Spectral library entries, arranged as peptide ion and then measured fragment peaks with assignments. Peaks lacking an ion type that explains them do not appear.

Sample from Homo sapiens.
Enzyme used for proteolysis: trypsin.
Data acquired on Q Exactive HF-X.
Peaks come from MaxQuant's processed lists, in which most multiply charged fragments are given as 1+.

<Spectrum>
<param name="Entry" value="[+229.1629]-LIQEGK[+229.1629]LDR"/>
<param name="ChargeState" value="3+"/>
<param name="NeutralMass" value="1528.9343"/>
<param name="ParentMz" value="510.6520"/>
<Mz>101.07 102.05 112.09 158.09 175.12 230.17 273.12 315.26 343.25 456.34 584.40 713.44 817.51 1074.61 1127.72 1187.69 1355.84 1529.94</Mz>
<ab>3 3 4 8 37 39 3 5 12 10 5 3 11 4 8 10 14 100</ab>
<ion>"immonium Q" "immonium E" "immonium R-NH3" "y1-NH3" "y1" "intact tag" "y2-NH3" "a1" "b1" "b2" "b3" "b4" "y5" "y7" "b6" "y8" "b8" "prec"</ion>
</Spectrum>
Match probability: 99%

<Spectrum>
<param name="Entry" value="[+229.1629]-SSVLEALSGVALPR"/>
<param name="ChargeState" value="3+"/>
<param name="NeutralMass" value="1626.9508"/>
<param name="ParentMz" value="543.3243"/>
<Mz>102.05 157.10 157.13 175.12 183.11 183.15 185.13 201.12 211.14 228.13 230.17 243.13 244.13 255.15 272.17 315.17 317.20 368.23 385.26 404.23 456.29 475.31 485.29 503.30 555.36 588.39 612.38 616.39 681.40 699.42 717.43 745.43 788.47 794.49 812.50 816.47 883.54 929.55</Mz>
<ab>17 3 4 9 3 7 3 4 5 8 14 6 8 34 22 9 4 3 14 15 48 13 4 63 12 3 45 60 4 80 9 100 7 3 12 65 7 3</ab>
<ion>"immonium E" "int. GV" "int. AL-CO" "y1" "int. LS-H2O" "int. LP-CO" "int. AL" "int. LS" "int. LP" "int. GVA" "intact tag" "int. LE" "int. SGV" "y2-NH3" "y2" "int. SGVA" "b1" "y3-NH3" "y3" "b2" "y4" "a3" "b3-H2O" "b3" "y5" "a4" "y6" "b4" "y7-H2O" "y7" "a5" "b5" "a6" "y8-H2O" "y8" "b6" "y9" "b7"</ion>
</Spectrum>
Match probability: 99%

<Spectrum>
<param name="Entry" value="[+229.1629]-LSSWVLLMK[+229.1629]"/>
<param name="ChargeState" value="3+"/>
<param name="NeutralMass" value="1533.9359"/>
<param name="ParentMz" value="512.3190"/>
<Mz>104.05 159.09 185.16 199.18 213.16 227.18 230.17 315.26 343.25 376.28 402.29 430.29 489.32 499.31 506.31 507.32 517.32 544.33 620.40 675.40 685.39 703.40 733.48 774.47 802.47 832.55 887.56 915.55</Mz>
<ab>3 14 2 9 1 3 23 4 11 63 1 13 7 9 4 100 46 2 44 40 13 86 21 11 60 1 2 16</ab>
<ion>"immonium M" "immonium W" "int. VL-CO" "int. LL-CO" "int. VL" "int. LL" "intact tag" "a1" "b1" "y1" "a2" "b2" "a3" "b3-H2O" "prec-H2O+++" "y2" "b3" "y7-H2O++" "y3" "a4" "b4-H2O" "b4" "y4" "a5" "b5" "y5" "a6" "b6"</ion>
</Spectrum>
Match probability: 99%

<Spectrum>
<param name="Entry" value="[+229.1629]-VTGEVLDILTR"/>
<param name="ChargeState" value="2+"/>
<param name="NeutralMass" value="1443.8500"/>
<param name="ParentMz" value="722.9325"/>
<Mz>102.05 112.09 158.09 175.12 230.17 259.14 276.17 288.12 301.24 329.24 372.22 389.25 430.29 487.31 502.34 588.36 616.35 715.42 828.50 943.53 1015.58 1056.62 1116.63 1444.86</Mz>
<ab>3 4 6 33 84 12 5 4 26 27 6 5 8 4 62 4 24 19 7 45 7 8 22 100</ab>
<ion>"immonium E" "immonium R-NH3" "y1-NH3" "y1" "intact tag" "y2-NH3" "y2" "int. TGE" "a1" "b1" "y3-NH3" "y3" "b2" "b3" "y4" "a4" "b4" "b5" "b6" "b7" "y9" "b8" "y10" "prec"</ion>
</Spectrum>
Match probability: 99%

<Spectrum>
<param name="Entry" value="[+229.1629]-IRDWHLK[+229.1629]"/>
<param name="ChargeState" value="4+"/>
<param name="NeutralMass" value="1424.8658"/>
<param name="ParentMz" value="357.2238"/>
<Mz>110.07 159.09 230.17 296.15 313.18 315.26 324.15 343.25 376.28 489.36 499.36 597.36 614.38 626.42 772.47 783.44 795.47 800.46 909.53 937.52 1425.87</Mz>
<ab>15 2 20 3 1 2 1 2 47 18 4 4 28 4 3 2 2 6 100 15 4</ab>
<ion>"immonium H" "immonium W" "intact tag" "int. WH-CO" "b5+++" "a1" "int. WH" "b1" "y1" "y2" "b2" "b3-NH3" "b3" "y3" "a4" "b4-NH3" "y4-NH3" "b4" "a5" "b5" "prec"</ion>
</Spectrum>
Match probability: 99%